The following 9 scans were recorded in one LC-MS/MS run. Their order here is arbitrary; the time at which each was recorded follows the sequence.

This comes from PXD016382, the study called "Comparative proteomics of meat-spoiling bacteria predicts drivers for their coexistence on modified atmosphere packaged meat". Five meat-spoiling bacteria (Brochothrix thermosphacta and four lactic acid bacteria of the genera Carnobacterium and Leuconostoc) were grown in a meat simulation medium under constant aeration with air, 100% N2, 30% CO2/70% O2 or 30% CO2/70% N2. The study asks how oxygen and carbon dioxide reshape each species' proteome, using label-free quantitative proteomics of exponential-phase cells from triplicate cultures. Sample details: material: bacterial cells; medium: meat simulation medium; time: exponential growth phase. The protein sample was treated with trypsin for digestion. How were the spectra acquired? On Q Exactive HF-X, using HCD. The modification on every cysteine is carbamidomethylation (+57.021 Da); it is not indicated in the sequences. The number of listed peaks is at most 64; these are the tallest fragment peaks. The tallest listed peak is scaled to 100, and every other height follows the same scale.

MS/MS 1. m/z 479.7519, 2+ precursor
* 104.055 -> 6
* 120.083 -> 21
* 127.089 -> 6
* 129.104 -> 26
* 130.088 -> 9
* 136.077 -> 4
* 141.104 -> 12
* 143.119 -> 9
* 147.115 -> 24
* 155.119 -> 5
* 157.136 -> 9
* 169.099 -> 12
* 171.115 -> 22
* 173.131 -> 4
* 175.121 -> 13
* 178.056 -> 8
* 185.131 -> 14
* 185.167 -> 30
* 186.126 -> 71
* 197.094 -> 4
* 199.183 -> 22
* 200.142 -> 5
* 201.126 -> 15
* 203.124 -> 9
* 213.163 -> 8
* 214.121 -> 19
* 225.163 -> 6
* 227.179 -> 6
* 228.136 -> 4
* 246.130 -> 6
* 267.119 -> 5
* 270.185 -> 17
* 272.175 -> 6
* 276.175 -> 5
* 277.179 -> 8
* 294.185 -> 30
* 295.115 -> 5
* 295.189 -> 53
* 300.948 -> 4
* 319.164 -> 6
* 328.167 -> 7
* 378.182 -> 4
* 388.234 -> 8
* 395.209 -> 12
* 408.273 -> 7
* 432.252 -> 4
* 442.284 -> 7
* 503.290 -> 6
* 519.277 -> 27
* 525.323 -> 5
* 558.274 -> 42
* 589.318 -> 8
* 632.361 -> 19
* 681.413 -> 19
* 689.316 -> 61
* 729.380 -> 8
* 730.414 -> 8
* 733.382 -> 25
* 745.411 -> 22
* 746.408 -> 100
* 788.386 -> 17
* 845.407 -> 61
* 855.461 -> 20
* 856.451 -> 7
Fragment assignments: 104.055: immonium M, 136.077: immonium Y, 143.119: a2, 171.115: b2, 175.121: y1, 270.185: b3, 378.182: y3-NH3, 395.209: y3, 558.274: y4, 689.316: y5, 788.386: y6, 845.407: y7
Possible sequences:
* IGVMYYGR, almost certain, 99%
Probable second peptide in the scan: LLTEALGDK, charge 2, m/z 480.28; its peaks: 147.115: y1, 227.179: b2, 319.164: y3, 432.252: y4, 503.290: y5, 733.382: y7
Retention time: 41.4 min

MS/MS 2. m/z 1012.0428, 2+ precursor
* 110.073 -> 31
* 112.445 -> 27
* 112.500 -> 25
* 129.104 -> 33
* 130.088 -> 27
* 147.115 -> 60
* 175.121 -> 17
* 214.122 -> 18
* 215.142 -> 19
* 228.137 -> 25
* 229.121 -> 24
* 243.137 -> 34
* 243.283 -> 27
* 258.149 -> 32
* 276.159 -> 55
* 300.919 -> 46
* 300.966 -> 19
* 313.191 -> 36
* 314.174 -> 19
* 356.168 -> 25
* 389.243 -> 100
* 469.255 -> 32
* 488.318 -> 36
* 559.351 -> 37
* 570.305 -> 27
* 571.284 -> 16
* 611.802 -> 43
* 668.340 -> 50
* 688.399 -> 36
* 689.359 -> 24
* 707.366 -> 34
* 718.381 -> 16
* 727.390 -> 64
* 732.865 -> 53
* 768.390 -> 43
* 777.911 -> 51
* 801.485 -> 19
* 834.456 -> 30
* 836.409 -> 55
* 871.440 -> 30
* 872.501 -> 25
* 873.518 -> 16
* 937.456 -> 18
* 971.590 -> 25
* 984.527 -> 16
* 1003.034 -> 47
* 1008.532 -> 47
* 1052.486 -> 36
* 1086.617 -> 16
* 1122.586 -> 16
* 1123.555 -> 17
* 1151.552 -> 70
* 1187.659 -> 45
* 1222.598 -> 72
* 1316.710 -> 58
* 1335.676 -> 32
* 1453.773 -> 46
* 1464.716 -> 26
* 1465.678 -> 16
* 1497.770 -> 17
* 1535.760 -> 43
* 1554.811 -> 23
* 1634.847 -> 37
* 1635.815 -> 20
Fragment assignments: 110.073: immonium H, 129.104: y1-H2O, 130.088: y1-NH3, 147.115: y1, 215.142: internal-LT, 243.137: internal-IE, 258.149: y2-H2O, 276.159: y2, 314.174: internal-AIE, 356.168: b3, 389.243: y3, 469.255: b4, 488.318: y4, 559.351: y5, 570.305: b5, 611.802: b11(2+), 668.340: b12(2+), 688.399: y6, 689.359: b6-H2O, 707.366: b6, 718.381: y13-H2O(2+), 727.390: y13(2+), 732.865: b13(2+), 768.390: b14(2+), 777.911: y14(2+), 801.485: y7, 834.456: y15(2+), 836.409: b7, 937.456: b8, 971.590: y9, 1003.034: precursor-H2O(2+), 1052.486: b9, 1086.617: y10, 1123.555: a10, 1151.552: b10, 1187.659: y11, 1222.598: b11, 1316.710: y12, 1335.676: b12, 1453.773: y13, 1464.716: b13, 1535.760: b14, 1554.811: y14, 1634.847: b15
Possible sequences:
* [-17.0265]-QMLLTHETDVAIEAVLEK, almost certain, 99%
Retention time: 65.4 min

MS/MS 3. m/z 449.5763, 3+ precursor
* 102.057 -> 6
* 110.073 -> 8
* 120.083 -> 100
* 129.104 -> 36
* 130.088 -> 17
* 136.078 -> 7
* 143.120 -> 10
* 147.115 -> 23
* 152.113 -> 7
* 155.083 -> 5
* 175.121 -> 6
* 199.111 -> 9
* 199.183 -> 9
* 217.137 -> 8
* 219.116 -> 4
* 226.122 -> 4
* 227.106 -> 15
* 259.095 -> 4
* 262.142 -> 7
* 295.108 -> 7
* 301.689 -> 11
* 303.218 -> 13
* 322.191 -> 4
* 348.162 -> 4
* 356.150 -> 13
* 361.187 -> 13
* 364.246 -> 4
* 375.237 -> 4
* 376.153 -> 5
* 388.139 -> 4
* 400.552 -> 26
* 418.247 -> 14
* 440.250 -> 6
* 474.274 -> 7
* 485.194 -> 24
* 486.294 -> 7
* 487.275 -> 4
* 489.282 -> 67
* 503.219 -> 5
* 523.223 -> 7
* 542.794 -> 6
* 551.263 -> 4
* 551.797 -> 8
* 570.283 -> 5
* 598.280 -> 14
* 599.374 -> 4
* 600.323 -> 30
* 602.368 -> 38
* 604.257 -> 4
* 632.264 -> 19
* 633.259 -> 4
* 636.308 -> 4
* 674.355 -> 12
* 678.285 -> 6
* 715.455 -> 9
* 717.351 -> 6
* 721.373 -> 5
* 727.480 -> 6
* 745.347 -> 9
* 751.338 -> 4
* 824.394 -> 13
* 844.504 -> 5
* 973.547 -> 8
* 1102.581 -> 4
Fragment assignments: 102.057: immonium E, 120.083: immonium F, 129.104: y1-H2O, 130.088: y1-NH3, 147.115: y1, 152.113: y2(2+), 199.111: internal-PE-CO, 217.137: a2, 227.106: internal-PE, 259.095: internal-EE, 301.689: y5(2+), 303.218: y2, 356.150: internal-PEE, 388.139: internal-EEE, 400.552: y10(3+), 418.247: y3, 485.194: internal-PEEE, 487.275: y8(2+), 489.282: y4, 503.219: b4, 542.794: y9-H2O(2+), 551.797: y9(2+), 598.280: internal-PEEEI, 600.323: y10(2+), 602.368: y5, 632.264: b5, 715.455: y6, 717.351: a6, 745.347: b6, 844.504: y7, 973.547: y8, 1102.581: y9
Possible sequences:
* FPEEEILADRK, almost certain, 99%
Retention time: 41.7 min

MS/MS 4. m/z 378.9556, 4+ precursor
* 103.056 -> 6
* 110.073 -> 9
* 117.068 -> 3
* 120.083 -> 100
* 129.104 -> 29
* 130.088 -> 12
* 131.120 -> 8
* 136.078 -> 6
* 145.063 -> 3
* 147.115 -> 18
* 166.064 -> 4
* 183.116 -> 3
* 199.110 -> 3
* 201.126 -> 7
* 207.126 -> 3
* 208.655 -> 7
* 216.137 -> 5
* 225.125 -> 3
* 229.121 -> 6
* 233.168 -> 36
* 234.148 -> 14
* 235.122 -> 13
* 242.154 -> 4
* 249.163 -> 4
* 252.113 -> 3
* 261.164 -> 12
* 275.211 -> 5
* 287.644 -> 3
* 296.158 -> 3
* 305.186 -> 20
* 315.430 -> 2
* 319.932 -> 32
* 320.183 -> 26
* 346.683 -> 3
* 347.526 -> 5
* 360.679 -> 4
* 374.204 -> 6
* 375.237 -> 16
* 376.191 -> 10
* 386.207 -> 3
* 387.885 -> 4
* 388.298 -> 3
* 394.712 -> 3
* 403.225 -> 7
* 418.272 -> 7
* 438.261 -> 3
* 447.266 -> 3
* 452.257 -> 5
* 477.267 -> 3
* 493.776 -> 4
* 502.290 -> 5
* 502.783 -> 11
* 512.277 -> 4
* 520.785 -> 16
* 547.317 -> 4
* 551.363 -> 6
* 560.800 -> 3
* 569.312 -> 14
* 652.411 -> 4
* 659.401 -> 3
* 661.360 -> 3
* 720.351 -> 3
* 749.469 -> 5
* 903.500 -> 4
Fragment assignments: 110.073: immonium H, 120.083: immonium F, 129.104: y1-H2O, 130.088: y1-NH3, 147.115: y1, 201.126: y4-NH3(2+), 207.126: internal-PH-CO, 216.137: y2-H2O, 229.121: internal-ID, 233.168: a2, 234.148: y2, 235.122: internal-PH, 252.113: internal-HN, 261.164: b2, 305.186: y3, 347.526: y9(3+), 376.191: b3, 418.272: y4, 452.257: y8(2+), 477.267: internal-PHNK, 520.785: y9(2+), 547.317: y5, 560.800: y10-NH3(2+), 569.312: y10(2+), 661.360: y6, 720.351: internal-PHNKNE, 903.500: y8
Possible sequences:
* FIDPHNKNEIASK, almost certain, 99%
Retention time: 28.2 min

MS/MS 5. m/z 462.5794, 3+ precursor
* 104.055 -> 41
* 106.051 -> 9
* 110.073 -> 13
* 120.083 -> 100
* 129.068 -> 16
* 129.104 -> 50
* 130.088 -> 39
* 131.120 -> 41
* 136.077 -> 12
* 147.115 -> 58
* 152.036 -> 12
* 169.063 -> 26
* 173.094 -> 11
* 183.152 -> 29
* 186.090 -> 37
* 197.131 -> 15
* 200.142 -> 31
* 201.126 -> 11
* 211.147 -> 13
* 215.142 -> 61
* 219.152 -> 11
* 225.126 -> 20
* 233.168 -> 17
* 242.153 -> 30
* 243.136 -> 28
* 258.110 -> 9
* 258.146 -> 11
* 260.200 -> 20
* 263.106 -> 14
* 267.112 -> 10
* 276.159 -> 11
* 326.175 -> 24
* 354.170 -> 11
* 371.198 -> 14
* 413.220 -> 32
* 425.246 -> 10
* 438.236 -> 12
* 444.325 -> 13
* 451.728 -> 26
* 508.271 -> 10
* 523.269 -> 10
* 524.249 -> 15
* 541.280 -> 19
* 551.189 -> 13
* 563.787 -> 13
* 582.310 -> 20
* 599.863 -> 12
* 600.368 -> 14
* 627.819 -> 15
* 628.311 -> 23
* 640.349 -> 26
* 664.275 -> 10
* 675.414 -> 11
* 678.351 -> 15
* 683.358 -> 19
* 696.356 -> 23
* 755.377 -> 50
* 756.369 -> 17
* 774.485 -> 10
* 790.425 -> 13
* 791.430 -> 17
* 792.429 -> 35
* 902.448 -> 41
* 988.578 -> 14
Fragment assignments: 110.073: immonium H, 120.083: immonium F, 129.104: y1-H2O, 130.088: y1-NH3, 147.115: y1, 215.142: internal-EL-CO, 225.126: b2-NH3, 242.153: b2, 243.136: internal-EL, 258.110: internal-QE, 258.146: y2-H2O, 263.106: internal-FD, 267.112: internal-HE, 276.159: y2, 354.170: b3-NH3, 371.198: b3, 413.220: y3, 451.728: y7(2+), 508.271: y8(2+), 523.269: y4-H2O, 524.249: y4-NH3, 541.280: y4, 563.787: y9-H2O(2+), 627.819: y10-H2O(2+), 628.311: y10-NH3(2+), 640.349: y5, 755.377: y6, 902.448: y7
Possible sequences:
* LQELFDVQHEK, almost certain, 99%
Retention time: 43.5 min

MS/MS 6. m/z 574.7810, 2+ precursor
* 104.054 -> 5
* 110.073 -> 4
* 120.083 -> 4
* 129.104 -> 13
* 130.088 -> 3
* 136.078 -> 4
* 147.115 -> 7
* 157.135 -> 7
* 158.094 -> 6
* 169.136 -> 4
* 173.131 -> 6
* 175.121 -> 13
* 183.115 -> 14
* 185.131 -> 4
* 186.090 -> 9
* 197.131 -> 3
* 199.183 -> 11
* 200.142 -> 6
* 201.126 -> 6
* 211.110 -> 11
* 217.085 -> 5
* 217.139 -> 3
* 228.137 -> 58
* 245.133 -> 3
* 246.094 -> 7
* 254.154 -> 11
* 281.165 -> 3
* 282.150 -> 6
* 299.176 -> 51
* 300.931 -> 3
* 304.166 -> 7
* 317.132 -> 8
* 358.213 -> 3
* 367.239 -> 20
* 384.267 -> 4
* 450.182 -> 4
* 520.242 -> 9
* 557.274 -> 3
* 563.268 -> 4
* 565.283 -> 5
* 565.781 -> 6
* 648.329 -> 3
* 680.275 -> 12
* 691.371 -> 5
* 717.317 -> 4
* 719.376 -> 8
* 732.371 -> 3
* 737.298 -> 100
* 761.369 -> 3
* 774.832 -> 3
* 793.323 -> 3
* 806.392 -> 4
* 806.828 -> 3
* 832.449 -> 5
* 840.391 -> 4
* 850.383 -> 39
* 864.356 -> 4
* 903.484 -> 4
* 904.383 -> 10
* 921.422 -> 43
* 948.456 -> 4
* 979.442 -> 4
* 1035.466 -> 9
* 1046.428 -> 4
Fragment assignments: 157.135: internal-AL-CO, 158.094: y1-NH3, 175.121: y1, 185.131: internal-AL, 186.090: internal-NA, 200.142: a2, 211.110: b2-NH3, 217.085: internal-SE, 228.137: b2, 281.165: b3-H2O, 282.150: b3-NH3, 299.176: b3, 304.166: y2, 520.242: y4, 680.275: y5, 737.298: y6, 850.383: y7, 921.422: y8, 1035.466: y9
Possible sequences:
* LNALGCSEER, almost certain, 99%
Retention time: 32.1 min

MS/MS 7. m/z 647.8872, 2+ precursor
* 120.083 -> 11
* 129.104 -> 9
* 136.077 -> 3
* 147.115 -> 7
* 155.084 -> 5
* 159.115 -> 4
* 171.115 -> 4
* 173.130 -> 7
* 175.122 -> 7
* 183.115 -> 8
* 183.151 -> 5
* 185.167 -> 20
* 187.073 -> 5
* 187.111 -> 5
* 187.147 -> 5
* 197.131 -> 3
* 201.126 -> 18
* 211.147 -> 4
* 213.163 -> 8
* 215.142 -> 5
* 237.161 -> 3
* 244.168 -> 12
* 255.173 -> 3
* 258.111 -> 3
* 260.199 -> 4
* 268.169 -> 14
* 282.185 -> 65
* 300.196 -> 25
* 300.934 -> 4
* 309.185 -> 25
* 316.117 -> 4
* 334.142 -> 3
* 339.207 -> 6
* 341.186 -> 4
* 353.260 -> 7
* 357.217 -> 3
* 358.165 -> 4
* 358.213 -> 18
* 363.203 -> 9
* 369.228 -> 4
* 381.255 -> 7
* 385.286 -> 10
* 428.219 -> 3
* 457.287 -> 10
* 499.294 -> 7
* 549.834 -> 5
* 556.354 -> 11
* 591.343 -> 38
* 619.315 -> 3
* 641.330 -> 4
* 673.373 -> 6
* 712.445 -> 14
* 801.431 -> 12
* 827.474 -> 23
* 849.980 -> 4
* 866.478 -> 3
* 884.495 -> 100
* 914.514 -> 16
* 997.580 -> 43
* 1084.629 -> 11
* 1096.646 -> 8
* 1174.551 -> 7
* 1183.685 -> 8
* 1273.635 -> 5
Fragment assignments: 175.122: y1, 183.151: a2, 211.147: b2, 268.169: b3, 353.260: a4, 381.255: b4, 591.343: y10(2+), 673.373: y5, 801.431: y6, 914.514: y7, 1084.629: y9
Possible sequences:
* LPGIIQQQIER, almost certain, 99%
Retention time: 47.0 min

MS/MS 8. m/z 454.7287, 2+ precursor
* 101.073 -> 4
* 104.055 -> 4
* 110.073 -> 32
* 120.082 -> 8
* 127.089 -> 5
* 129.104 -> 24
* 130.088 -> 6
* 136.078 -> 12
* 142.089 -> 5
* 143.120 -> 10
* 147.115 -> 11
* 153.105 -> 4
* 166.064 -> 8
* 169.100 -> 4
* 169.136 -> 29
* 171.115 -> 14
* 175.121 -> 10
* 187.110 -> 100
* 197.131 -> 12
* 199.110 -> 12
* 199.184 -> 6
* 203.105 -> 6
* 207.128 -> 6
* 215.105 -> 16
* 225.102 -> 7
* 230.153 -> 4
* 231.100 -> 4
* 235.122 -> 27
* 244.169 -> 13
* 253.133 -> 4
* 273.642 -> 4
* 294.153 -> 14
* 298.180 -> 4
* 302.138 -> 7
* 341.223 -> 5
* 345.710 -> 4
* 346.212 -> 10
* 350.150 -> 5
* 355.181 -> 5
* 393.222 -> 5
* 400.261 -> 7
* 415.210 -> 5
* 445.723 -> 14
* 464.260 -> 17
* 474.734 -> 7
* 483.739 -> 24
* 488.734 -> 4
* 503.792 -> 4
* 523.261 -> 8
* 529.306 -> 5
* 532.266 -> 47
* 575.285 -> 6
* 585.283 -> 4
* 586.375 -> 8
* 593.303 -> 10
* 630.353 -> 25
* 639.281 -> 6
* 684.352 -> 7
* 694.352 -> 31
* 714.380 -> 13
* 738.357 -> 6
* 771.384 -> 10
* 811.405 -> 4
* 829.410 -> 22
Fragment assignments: 104.055: immonium M, 129.104: y1-H2O, 130.088: y1-NH3, 147.115: y1, 187.110: a2, 215.105: b2, 230.153: y2-CH4SO, 294.153: y2, 302.138: internal-TEA, 393.222: y3, 400.261: y4-CH4SO, 445.723: precursor-H2O(2+), 464.260: y4, 529.306: y5-CH4SO, 593.303: y5, 630.353: y6-CH4SO, 694.352: y6
Possible sequences:
* DVTEAVM[+15.9949]K, almost certain, 99%
Retention time: 27.9 min

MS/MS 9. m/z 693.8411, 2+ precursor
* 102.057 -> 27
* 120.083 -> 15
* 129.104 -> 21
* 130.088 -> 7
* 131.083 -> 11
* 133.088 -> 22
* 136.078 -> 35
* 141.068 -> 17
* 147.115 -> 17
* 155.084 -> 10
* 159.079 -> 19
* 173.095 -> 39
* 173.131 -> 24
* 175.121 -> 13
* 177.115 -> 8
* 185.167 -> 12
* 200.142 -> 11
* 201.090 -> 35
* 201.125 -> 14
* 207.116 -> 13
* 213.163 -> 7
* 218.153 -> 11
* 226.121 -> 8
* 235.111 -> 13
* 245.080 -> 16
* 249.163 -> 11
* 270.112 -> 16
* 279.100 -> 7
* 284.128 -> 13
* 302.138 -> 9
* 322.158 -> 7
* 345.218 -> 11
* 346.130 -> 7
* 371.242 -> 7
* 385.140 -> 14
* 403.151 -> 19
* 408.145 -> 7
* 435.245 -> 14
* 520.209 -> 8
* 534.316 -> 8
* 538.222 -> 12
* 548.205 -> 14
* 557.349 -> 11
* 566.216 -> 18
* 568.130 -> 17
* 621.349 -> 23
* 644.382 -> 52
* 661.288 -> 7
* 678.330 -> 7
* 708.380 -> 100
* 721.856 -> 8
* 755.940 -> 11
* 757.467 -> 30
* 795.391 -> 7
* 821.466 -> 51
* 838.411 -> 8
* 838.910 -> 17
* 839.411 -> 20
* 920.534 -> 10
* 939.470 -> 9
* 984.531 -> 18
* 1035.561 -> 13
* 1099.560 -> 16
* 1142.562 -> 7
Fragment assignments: 102.057: immonium E, 131.083: a2, 136.078: immonium Y, 141.068: b2-H2O, 159.079: b2, 175.121: y1, 270.112: b3-H2O, 322.158: y2, 346.130: internal-TED, 385.140: b4-H2O, 403.151: b4, 408.145: internal-EDY, 435.245: y3, 534.316: y4, 538.222: a5, 548.205: b5-H2O, 557.349: y5-CH4SO, 566.216: b5, 621.349: y5, 644.382: y6-CH4SO, 661.288: b6-H2O, 708.380: y6, 757.467: y7-CH4SO, 821.466: y7, 920.534: y8-CH4SO, 984.531: y8, 1035.561: y9-CH4SO, 1099.560: y9
Possible sequences:
* GTEDYISSVLM[+15.9949]R, almost certain, 99%
Retention time: 51.8 min